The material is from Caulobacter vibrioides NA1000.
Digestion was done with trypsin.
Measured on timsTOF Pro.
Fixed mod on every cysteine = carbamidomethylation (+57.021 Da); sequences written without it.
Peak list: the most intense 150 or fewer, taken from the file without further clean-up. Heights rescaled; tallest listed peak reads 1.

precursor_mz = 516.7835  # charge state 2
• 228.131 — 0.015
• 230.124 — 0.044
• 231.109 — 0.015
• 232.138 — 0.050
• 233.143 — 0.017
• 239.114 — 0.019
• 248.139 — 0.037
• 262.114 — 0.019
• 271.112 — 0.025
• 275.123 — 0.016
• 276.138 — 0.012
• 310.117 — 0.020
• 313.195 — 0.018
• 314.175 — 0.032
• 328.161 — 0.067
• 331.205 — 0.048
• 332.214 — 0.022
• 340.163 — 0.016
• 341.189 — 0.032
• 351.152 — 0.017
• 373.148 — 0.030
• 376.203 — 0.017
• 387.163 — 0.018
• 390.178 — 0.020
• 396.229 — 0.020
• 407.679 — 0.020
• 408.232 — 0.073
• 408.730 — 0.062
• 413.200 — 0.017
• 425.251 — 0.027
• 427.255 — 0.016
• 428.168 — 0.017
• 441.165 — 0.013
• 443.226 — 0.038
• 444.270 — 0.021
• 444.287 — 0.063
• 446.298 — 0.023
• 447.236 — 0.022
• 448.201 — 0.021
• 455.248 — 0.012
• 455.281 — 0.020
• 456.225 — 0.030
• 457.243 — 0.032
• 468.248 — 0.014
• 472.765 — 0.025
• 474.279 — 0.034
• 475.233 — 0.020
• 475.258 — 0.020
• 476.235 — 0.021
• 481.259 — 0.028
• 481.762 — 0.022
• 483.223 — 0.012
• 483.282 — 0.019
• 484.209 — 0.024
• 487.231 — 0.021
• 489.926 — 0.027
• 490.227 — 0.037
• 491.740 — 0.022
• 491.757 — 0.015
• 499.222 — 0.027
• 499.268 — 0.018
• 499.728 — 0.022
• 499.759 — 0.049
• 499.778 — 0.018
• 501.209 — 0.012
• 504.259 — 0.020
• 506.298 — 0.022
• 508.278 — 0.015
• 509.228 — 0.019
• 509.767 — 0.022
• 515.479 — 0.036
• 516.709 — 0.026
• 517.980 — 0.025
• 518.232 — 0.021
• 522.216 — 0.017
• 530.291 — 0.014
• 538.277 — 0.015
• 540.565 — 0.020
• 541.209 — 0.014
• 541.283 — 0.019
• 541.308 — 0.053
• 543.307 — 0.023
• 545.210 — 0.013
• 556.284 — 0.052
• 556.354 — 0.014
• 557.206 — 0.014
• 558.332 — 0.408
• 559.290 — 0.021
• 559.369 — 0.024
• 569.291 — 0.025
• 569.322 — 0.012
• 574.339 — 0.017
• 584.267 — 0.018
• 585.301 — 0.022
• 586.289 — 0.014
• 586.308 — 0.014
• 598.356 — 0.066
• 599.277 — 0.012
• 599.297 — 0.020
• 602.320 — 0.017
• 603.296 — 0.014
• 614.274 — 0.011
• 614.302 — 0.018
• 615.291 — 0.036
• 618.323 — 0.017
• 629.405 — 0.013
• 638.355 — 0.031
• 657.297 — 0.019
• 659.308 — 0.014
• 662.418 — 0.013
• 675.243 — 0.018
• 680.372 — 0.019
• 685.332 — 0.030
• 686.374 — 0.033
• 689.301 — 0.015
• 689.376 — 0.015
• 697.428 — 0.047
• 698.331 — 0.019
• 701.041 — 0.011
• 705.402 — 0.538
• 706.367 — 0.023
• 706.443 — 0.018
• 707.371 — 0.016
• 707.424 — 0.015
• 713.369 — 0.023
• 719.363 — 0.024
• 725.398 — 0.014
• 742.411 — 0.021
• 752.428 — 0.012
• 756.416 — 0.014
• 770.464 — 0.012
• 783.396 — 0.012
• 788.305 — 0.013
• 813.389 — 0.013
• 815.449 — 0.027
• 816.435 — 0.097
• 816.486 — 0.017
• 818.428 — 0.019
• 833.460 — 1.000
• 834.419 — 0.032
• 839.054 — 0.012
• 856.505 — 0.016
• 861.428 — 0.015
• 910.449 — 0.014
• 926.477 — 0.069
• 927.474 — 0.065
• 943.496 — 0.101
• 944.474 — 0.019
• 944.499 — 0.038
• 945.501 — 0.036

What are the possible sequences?
AQQFNLVGR - very high

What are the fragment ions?
228.131	internal NL
232.138	y2
233.143	y2 isotope
313.195	y3-H2O
314.175	y3-NH3
328.161	b3
331.205	y3
444.287	y4
447.236	a4
475.233	b4
481.259	y8^2
481.762	y8^2 isotope
518.232	internal QQFN
541.308	y5-NH3
558.332	y5
685.332	b6-NH3
705.402	y6
783.396	b7-H2O
816.435	y7-NH3
833.460	y7
944.474	y8-NH3

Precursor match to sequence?
The computed m/z is 516.7829; the error is therefore +1.2 ppm.